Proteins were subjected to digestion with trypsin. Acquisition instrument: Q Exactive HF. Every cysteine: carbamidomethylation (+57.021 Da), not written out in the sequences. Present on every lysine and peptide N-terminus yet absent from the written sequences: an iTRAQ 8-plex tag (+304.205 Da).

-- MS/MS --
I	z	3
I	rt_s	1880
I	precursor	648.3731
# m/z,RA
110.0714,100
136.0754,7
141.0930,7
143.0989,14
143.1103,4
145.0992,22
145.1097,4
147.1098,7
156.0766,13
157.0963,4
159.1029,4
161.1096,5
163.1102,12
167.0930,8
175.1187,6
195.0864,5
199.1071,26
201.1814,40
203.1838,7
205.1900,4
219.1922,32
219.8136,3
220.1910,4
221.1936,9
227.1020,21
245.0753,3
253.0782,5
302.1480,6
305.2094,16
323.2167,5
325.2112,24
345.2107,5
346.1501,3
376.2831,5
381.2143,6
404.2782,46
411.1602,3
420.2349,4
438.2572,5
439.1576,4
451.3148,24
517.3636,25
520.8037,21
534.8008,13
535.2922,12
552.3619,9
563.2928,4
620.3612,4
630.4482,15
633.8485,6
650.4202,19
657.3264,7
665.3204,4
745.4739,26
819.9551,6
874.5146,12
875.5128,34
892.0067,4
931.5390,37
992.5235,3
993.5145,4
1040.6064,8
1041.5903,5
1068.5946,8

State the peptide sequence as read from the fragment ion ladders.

The precursor m/z of 648.3731 at charge 3+ translates to a neutral mass of 1942.097 Da.

Reading from the C-terminal end, the y series starts at water plus a proton (19.018):
y1 451.3148: +432.2970 = K(+304.21)
y2 552.3619: +101.0471 = T
y? 875.5128: +323.1509 = possibly H + W
From the final y ion to the full peptide (MH+): 1067.59 = a stretch of undetermined residues

The b ions, taken from the N-terminus, build up from a proton (1.007):
b1 404.2782: +403.2709 = V with the terminal +304.21
b2 517.3636: +113.0854 = L/I
b3 630.4482: +113.0846 = L/I
b4 745.4739: +115.0257 = D
b5 874.5146: +129.0407 = E
b6 931.5390: +57.0244 = G
b7 1068.5946: +137.0556 = H

Together the steps give VLLDEGH<323.1509>TK, with each open stretch written as its mass. Each L may be isoleucine.

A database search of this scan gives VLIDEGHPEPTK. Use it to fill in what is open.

323.1509 Da is PEP, whose residues add up to 323.148.
Whole peptide: calculated 1942.099 Da, measured 1942.097.

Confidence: 0.99
Assigned peaks: y1 +K 451.3148, y2 +T 552.3619, y3 2+ +P 325.2112, y5 +PE 875.5128, y5 2+ 438.2572, y7 2+ +GH 535.2922, y9 2+ +DE 657.3264, b1 +V 404.2782, b2 +L 517.3636, b3 +I 630.4482, b4 +D 745.4739, b5 +E 874.5146, b6 +G 931.5390, b7 +H 1068.5946, b7 2+ 534.8008, y4-NH3 2+ 381.2143, a1 376.2831, a7 1040.6064, int GH-CO 167.0930, int GH 195.0864, int PT 199.1071, int PE 227.1020, int DE 245.0753, int DEGH 439.1576, Imm-H 110.0714, whole tag 305.2094